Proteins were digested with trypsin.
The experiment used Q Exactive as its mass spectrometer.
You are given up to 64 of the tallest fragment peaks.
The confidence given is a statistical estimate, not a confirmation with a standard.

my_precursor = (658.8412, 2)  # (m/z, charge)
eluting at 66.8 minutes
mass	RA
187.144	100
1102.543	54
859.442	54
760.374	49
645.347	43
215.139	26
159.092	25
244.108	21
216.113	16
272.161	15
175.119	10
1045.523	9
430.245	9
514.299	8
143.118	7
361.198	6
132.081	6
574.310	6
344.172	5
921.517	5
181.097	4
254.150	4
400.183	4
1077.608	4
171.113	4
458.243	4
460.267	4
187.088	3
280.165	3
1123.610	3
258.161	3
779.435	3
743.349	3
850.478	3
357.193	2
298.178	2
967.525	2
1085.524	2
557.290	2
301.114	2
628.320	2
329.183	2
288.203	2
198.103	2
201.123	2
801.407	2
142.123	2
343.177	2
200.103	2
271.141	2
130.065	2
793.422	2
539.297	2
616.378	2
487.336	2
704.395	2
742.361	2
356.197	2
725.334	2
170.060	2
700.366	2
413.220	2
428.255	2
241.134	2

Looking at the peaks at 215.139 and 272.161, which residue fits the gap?
Subtraction gives 57.022, which matches the residue mass of glycine (G) (57.021).

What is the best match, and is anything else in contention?
TLGWVDANVWR (prob. 99%)

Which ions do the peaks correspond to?
immonium W (159.092), y1 (175.119), a2 (187.144), b2 (215.139), int. GW-CO (216.113), int. GW (244.108), b3-H2O (254.150), b3 (272.161), int. DAN (301.114), int. GWV (343.177), y2-NH3 (344.172), int. LGW (357.193), y2 (361.198), int. VDAN (400.183), a4 (430.245), b4 (458.243), y3 (460.267), b5-H2O (539.297), y4 (574.310), y5-NH3 (628.320), y5 (645.347), y6-H2O (742.361), y6 (760.374), y7 (859.442), y8 (1045.523), y9-NH3 (1085.524), y9 (1102.543)
Likely interfering peptide: AVPTVVTGAVGVAAYEALRK, charge 3, m/z 658.05; its peaks: b2 (171.113), y4 (487.336), y5 (616.378), y6 (779.435), y7 (850.478), y8 (921.517), y10 (1077.608)